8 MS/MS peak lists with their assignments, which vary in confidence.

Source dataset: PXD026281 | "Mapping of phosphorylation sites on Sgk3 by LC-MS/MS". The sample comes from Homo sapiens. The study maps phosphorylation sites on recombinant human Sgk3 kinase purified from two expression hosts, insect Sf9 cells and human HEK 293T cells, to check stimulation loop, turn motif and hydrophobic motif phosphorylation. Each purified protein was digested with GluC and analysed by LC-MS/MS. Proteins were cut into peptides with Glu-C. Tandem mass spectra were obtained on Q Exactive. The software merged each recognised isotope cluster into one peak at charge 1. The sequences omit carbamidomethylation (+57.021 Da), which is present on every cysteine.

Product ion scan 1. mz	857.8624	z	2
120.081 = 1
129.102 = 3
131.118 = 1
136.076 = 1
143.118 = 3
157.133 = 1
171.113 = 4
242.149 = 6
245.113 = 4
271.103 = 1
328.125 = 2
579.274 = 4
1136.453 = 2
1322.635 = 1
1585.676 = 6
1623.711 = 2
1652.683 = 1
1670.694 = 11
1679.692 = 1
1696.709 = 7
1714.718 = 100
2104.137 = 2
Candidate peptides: unassigned
Observed mass: 1713.710 Da

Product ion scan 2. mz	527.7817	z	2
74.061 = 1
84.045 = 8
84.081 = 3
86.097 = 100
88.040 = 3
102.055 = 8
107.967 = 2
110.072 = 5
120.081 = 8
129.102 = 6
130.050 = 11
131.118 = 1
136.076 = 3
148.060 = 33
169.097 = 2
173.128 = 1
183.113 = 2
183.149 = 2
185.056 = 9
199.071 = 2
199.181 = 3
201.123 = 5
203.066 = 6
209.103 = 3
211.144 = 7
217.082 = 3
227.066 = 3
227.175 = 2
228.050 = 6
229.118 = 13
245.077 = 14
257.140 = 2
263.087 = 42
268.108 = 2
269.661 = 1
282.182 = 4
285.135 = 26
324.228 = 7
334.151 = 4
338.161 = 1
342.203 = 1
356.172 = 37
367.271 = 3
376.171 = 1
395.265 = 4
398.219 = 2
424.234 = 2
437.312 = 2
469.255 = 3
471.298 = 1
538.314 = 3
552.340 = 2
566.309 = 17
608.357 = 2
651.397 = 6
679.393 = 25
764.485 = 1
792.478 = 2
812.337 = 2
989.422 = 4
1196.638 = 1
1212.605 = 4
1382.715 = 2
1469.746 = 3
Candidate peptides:
1. FHAPLIIDE | 95%
PTMs: none | Bonds covered: 6 of 8 | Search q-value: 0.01 | Organism: Homo sapiens | Observed mass: 1053.549 Da
Peak annotations:
84.045,immonium E-H2O
86.097,immonium L/I
88.040,immonium D
102.055,immonium E
110.072,immonium H
120.081,immonium F
130.050,y1-H2O
148.060,y1
169.097,internal AP
183.149,internal PL-CO
199.181,internal LI-CO
201.123,internal ID-CO
209.103,internal HA
211.144,internal PL
227.175,internal LI
229.118,internal ID
245.077,y2-H2O
257.140,a2
263.087,y2
282.182,internal APL
285.135,b2
324.228,internal PLI
338.161,b3-H2O
342.203,internal IID
356.172,b3
376.171,y3
395.265,internal APLI
437.312,internal PLII
538.314,a5
552.340,internal PLIID
566.309,b5
651.397,a6
679.393,b6
764.485,a7
792.478,b7

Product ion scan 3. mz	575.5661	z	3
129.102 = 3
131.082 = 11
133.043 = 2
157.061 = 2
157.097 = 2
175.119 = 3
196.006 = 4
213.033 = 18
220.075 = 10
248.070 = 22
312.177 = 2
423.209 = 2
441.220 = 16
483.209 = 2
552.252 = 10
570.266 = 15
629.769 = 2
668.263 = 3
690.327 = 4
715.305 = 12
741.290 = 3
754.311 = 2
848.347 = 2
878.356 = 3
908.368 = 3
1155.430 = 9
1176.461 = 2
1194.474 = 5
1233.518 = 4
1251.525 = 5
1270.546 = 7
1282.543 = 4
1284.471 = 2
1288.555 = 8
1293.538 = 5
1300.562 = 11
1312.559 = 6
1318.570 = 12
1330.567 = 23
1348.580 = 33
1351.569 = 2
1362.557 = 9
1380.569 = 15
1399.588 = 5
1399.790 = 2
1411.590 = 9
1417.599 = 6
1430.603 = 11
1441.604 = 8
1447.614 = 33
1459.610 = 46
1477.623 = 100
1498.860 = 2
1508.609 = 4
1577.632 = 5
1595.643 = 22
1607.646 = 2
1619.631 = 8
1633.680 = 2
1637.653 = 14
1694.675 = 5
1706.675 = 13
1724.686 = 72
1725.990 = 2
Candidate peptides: unknown
Observed mass: 1723.676 Da

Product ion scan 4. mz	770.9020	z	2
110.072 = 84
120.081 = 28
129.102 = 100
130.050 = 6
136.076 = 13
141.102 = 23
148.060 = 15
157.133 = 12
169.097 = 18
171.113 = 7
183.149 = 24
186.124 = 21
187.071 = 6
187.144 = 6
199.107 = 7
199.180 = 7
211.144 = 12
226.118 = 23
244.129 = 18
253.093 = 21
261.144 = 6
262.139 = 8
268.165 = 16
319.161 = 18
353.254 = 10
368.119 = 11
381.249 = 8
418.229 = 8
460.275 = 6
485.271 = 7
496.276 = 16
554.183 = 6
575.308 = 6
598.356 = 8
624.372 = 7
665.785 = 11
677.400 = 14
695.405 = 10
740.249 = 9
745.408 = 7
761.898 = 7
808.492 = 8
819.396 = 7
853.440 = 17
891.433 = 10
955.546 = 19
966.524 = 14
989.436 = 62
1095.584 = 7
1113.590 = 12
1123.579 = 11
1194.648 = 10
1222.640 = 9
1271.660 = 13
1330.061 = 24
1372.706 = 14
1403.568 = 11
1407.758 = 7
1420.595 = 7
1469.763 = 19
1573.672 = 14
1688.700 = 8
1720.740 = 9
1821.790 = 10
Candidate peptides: no confident match
Observed mass: 1539.789 Da

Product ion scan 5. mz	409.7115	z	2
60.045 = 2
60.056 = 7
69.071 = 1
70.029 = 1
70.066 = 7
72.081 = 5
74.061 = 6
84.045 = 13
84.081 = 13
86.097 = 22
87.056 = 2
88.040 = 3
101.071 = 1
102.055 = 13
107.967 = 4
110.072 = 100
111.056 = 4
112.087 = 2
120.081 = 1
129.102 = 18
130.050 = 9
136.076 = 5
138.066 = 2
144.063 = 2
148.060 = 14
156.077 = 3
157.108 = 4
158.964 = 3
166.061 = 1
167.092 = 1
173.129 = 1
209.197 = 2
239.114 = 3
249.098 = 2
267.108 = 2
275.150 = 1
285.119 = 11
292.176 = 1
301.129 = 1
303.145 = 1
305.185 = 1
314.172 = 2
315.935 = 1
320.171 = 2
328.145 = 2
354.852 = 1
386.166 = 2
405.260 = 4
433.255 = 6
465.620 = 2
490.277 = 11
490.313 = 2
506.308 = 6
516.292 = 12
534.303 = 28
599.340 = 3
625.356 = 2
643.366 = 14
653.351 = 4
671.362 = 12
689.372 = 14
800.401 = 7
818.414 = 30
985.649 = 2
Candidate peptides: no peptide assigned
Observed mass: 817.408 Da

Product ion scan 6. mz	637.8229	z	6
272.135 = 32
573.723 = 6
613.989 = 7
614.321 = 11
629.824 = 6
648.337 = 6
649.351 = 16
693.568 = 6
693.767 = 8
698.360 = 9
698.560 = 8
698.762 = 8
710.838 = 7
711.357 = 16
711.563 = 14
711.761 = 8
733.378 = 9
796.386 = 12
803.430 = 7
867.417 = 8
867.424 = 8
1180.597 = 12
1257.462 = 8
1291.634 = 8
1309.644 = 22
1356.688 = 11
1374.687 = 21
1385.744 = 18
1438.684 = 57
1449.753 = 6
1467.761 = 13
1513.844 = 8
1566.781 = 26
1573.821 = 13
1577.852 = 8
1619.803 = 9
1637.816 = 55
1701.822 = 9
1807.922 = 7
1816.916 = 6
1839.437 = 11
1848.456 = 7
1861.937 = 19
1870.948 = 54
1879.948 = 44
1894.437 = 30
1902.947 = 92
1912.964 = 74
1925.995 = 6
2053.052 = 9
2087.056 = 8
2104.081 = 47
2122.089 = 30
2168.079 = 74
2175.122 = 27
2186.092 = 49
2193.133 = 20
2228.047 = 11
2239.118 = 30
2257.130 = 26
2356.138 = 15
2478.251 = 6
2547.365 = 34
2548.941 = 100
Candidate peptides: unidentified
Observed mass: 3820.894 Da

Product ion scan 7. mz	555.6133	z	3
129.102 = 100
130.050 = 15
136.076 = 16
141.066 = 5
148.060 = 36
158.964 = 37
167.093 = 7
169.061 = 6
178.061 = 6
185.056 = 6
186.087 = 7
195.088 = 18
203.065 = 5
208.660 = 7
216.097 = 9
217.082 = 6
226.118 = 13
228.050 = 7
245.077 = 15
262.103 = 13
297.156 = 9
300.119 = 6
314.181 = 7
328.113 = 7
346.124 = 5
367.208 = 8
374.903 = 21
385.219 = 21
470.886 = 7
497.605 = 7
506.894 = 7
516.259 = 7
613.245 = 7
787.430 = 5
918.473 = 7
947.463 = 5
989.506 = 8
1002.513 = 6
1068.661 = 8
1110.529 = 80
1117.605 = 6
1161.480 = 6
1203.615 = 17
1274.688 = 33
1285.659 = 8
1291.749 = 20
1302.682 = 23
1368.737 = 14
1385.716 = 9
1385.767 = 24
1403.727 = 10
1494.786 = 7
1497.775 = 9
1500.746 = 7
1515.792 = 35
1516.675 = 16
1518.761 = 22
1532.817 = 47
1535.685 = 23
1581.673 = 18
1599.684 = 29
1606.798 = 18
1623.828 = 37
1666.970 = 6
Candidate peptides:
1. ANKAMGKKTSEGVTNE | 99%
PTMs: none | Bonds covered: 8 of 15 | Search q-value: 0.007 | Organism: Homo sapiens | Observed mass: 1663.818 Da
Peak annotations:
130.050,y1-H2O
148.060,y1
169.061,b2-NH3
186.087,b2
245.077,y2-NH3
262.103,y2
297.156,b3-NH3
314.181,b3
346.124,y3-NH3
367.208,b4-H2O
385.219,b4
516.259,b5
1203.615,b12
1274.688,a13
1285.659,b13-NH3
1302.682,b13
1385.716,b14-H2O
1403.727,b14
1500.746,b15-NH3

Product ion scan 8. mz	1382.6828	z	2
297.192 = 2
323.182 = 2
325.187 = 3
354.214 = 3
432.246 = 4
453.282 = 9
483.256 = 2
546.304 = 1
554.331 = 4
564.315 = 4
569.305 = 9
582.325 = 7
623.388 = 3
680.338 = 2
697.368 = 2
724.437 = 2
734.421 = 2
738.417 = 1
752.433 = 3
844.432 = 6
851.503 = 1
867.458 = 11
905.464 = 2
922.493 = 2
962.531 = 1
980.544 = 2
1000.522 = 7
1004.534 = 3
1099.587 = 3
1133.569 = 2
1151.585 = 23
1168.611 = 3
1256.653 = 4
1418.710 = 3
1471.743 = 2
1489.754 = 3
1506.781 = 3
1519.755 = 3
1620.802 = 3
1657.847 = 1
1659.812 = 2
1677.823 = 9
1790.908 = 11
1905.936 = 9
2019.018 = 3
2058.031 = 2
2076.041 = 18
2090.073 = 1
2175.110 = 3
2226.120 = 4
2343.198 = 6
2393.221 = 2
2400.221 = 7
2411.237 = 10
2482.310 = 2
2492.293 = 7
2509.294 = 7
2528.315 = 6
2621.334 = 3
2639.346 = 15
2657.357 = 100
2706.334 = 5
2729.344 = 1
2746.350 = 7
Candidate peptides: not identified
Observed mass: 2763.351 Da